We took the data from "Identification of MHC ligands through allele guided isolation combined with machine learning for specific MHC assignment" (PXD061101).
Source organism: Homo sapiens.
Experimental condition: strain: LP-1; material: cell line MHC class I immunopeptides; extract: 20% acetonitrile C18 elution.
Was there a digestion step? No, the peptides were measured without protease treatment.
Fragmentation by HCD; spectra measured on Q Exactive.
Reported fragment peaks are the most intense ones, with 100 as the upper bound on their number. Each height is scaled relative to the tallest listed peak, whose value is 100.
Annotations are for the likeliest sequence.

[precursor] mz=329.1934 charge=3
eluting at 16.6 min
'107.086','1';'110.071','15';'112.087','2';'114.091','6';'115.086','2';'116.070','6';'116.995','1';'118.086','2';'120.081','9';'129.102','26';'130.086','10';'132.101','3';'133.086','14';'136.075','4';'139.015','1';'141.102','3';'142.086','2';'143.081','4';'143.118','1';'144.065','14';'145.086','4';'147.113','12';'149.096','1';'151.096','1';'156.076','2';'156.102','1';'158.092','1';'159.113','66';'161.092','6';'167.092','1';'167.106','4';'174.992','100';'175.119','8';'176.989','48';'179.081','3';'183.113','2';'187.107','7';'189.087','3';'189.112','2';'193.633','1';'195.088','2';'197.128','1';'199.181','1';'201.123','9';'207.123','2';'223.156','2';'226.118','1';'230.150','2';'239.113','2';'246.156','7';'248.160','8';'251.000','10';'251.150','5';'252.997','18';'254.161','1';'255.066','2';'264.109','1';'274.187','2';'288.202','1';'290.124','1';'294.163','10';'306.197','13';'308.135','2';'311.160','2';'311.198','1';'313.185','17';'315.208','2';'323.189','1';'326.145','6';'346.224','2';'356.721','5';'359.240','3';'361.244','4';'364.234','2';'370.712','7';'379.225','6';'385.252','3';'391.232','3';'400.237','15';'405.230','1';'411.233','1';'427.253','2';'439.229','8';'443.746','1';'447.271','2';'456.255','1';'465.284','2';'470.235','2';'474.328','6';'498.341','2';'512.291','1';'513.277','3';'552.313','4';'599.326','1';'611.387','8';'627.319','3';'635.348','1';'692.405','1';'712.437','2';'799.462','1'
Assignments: y1 = 147.113 | y2 = 248.160 | y3 = 361.244 | y4 = 474.328 | y5 = 611.387 | y5^2 = 306.197 | y6 = 712.437 | y6^2 = 356.721 | y7 = 799.462 | y7^2 = 400.237 | b2 = 187.107 | y1-H2O = 129.102 | y1-NH3 = 130.086 | y2-H2O = 230.150 | y2-NH3^2 = 116.070 | y7-H2O^2 = 391.232 | b8-H2O^2 = 411.233 | a2 = 159.113 | p-H2O^3 = 323.189 | internal-STH-H2O = 308.135 | internal-STH = 326.145 | internal-HLI = 364.234 | internal-STHL = 439.229 | internal-THLI = 465.284 | immonium H = 110.071
What it could be:
* SVSTHLITK (confidence 99%)
Chemical formula: C43H76N12O14; Theoretical neutral mass: 984.5604 Da; Precursor mass error: -2.1 ppm; Share of listed intensity explained: 36%; Cleavages seen: 7 of 8; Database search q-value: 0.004; Taxon: Homo sapiens